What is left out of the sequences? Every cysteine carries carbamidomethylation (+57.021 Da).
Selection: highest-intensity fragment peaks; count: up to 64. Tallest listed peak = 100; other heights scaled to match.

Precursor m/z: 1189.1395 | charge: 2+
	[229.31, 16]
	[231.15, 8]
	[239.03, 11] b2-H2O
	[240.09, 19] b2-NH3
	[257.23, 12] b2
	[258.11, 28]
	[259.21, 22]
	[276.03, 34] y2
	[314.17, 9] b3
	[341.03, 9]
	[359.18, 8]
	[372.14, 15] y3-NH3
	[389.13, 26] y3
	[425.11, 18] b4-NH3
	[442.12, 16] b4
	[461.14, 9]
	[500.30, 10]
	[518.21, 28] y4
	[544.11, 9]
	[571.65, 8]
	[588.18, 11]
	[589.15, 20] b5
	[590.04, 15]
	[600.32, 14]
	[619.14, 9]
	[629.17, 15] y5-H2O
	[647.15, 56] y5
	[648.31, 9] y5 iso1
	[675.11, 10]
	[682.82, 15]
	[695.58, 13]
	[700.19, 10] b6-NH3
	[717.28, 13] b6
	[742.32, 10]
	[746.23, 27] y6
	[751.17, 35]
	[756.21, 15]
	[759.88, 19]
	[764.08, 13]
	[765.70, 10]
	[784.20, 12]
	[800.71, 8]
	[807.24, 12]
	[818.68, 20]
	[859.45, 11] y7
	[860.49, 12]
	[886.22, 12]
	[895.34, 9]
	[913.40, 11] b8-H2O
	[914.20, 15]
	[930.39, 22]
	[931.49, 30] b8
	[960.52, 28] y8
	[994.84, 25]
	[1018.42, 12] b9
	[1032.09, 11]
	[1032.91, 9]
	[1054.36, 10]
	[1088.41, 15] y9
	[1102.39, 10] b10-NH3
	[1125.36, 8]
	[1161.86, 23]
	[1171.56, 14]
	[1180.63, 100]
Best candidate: KQGQFQTLSTGLQTLVEEIEK
Confidence in the match: secure, 99%
Modified residues: none
Chemical formula: C104H173N27O36
Calculated monoisotopic mass: 2376.2537 Da
Cleavages seen: 15 of 20
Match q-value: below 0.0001
Protein's organism: Bacillus subtilis
Observed mass: 2376.264 Da
Residues the ladder does not order: K1-Q2, T7-L8, T10-L12, E20-K21

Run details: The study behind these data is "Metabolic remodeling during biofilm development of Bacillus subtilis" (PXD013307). Material from Bacillus subtilis subsp. subtilis NCIB 3610 = ATCC 6051 = DSM 10 was analysed. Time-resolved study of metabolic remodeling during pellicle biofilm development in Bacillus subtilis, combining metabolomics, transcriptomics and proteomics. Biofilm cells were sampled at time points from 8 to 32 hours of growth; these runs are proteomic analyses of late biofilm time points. Conditions of this sample: strain: NCIB 3610; material: pellicle biofilm cells; time: 32 h. The digestion used trypsin. Precursors were fragmented using HCD. Low-resolution MS/MS; allow 0.5 m/z on fragment masses.